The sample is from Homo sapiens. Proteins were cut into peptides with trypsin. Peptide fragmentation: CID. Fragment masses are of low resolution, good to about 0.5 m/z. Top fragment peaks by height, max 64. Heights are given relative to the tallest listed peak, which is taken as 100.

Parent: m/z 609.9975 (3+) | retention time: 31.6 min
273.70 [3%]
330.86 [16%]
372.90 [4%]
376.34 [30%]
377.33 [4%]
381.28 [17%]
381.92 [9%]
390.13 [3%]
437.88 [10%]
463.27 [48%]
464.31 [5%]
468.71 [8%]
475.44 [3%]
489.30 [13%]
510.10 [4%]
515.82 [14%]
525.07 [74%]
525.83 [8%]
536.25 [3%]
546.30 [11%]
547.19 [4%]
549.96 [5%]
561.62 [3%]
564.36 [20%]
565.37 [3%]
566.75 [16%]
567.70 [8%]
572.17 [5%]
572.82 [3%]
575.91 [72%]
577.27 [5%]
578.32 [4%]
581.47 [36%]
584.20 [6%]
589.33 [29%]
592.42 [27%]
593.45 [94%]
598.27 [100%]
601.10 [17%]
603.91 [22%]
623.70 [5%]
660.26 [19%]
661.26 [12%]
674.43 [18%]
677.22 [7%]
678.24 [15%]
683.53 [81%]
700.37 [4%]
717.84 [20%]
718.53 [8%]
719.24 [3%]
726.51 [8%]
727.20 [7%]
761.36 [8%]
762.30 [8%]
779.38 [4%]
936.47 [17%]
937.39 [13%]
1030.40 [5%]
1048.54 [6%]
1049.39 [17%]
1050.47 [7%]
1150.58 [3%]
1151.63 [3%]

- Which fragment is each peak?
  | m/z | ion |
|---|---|
| 376.34 | y1 |
| 463.27 | y2 |
| 564.36 | y3 |
| 779.38 | y5 |
| 936.47 | b6 |
| 468.71 | b6^2 |
| 1049.39 | b7 |
| 525.07 | b7^2 |
| 683.53 | b10^2 |
| 761.36 | y5-H2O |
| 437.88 | y6-H2O^2 |
| 674.43 | b10-H2O^2 |
| 717.84 | b11-H2O^2 |
| 546.30 | y3-H2O or b3-NH3 |
| 566.75 | b8-H2O^2 or y8-H2O^2 |
| 575.91 | y8^2 or b8^2 |
| 660.26 | b4-H2O or y4-H2O |
| 678.24 | b4 or y4 |
| 377.33 | y1 13C |
| 464.31 | y2 13C |
| 565.37 | y3 13C |
| 937.39 | b6 13C |
| 1050.47 | b7 13C |

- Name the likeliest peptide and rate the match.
  [TMT6plex]-SVFDEELTNTSK[TMT6plex]
How sure: 99%

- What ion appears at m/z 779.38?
  Peak m/z 779.38 -> y5: the last 5 residues (TNTSK), charge 1+.

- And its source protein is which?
  Probable ATP-dependent RNA helicase DDX27 (DDX27, Q96GQ7), residues 715 to 726.

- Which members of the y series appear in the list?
  y1, y2, y3 and y5.